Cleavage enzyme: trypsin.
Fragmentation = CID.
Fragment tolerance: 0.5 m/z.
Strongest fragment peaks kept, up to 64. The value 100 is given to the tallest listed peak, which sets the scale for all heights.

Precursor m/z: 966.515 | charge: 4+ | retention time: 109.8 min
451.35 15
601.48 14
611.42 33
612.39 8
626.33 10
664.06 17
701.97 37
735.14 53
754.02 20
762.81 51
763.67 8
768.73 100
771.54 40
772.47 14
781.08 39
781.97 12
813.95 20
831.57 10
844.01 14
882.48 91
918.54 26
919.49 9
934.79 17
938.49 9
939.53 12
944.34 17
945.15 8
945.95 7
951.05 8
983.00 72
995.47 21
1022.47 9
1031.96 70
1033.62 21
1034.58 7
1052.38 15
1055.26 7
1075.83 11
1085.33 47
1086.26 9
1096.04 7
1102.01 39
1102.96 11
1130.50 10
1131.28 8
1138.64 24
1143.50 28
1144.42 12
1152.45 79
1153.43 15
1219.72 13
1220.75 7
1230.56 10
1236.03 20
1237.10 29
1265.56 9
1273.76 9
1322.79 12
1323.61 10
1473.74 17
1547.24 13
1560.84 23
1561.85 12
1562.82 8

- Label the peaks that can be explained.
  451.35: y1; 611.42: y2; 771.54: y3; 918.54: y4; 1033.62: y5; 1219.72: y6; 1560.84: y9; 781.08: y9 2+; 831.57: y10 2+; 601.48: b5 2+; 995.47: b9 2+; 1052.38: b10 2+; 701.97: b10 3+; 1102.01: b11 2+; 735.14: b11 3+; 1152.45: b12 2+; 768.73: b12 3+; 1265.56: b14 2+; 844.01: b14 3+; 944.34: b16 3+; 1473.74: b17 2+; 983.00: b17 3+; 1547.24: b18 2+; 1031.96: b18 3+; 1085.33: b19 3+; 1143.50: b12-H2O 2+; 882.48: b15 3+ or b7 2+; 1322.79: b15 2+ or y16-H2O 2+; 612.39: y2 13C; 772.47: y3 13C; 919.49: y4 13C; 1034.58: y5 13C; 1220.75: y6 13C; 1561.85: y9 13C

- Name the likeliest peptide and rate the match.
  [TMTpro]-EK[TMTpro]GYDK[TMTpro]ELLNVTPEDWDFC[Carbamidomethyl]C[Carbamidomethyl]K[TMTpro] (high)

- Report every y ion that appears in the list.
  y1, y2, y3, y4, y5, y6, y9 and y10.

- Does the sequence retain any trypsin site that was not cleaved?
  2 altogether: after K2 and K6.

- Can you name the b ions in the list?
  b5, b9, b10, b11, b12, b14, b16, b17, b18 and b19.